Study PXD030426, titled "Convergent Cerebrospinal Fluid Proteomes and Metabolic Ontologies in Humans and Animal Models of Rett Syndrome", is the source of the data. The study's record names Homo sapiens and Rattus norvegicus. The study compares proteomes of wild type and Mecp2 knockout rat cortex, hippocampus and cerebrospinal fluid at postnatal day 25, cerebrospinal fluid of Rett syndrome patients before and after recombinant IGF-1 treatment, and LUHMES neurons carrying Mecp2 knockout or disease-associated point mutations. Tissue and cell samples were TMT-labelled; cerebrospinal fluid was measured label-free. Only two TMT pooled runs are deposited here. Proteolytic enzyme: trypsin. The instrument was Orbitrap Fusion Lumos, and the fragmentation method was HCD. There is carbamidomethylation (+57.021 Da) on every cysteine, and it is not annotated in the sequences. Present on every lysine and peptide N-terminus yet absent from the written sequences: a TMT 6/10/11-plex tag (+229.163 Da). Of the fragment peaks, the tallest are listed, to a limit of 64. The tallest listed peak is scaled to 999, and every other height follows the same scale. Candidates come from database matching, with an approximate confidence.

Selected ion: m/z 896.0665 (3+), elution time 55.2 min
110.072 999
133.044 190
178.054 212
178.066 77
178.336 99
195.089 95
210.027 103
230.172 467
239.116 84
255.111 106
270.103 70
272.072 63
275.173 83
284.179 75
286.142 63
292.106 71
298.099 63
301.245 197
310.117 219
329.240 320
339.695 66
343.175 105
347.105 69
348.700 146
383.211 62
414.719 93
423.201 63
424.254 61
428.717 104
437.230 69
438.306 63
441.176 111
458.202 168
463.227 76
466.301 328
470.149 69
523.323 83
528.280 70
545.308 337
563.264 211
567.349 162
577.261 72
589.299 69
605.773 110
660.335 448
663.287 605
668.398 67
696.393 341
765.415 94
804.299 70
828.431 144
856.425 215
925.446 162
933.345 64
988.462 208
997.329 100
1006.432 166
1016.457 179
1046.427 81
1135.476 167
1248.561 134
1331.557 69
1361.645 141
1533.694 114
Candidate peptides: {"VHTECCHGDLLECADDRADLA": 0.99}
Mods: only the fixed ones
Calculated mass: 2685.1784 Da
Intensity explained: 78%
Bond coverage: 14 of 20
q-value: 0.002
Source protein: Albumin (ALB, P02768)
Location: 265-285
Protein's organism: Homo sapiens
Precursor neutral mass: 2685.178 Da
Cleavage: one end was not made by the enzyme
Stretches of unproven order: C13-D15, R17-A21
Peak annotations: 545.308 = y5, 660.335 = y6, 1006.432 = y9, 1135.476 = y10, 1248.561 = y11, 1361.645 = y12, 1533.694 = y14, 329.240 = b1, 466.301 = b2, 567.349 = b3, 284.179 = b3^2, 696.393 = b4, 348.700 = b4^2, 856.425 = b5, 428.717 = b5^2, 1016.457 = b6, 577.261 = b7^2, 605.773 = b8^2, 663.287 = b9^2, 528.280 = y5-NH3, 275.173 = b3-H2O^2, 339.695 = b4-H2O^2, 301.245 = a1, 438.306 = a2, 668.398 = a4, 828.431 = a5, 988.462 = a6, 195.089 = internal HG, 239.116 = internal HT, 270.103 = internal CH-CO, 286.142 = internal GDL, 298.099 = internal CH, 310.117 = internal HGD, 343.175 = internal DRA, 347.105 = internal CAD, 423.201 = internal HGDL, 458.202 = internal ADDR, 470.149 = internal CHGD, 110.072 = imm. H, 133.044 = imm. C(cam), 230.172 = whole tag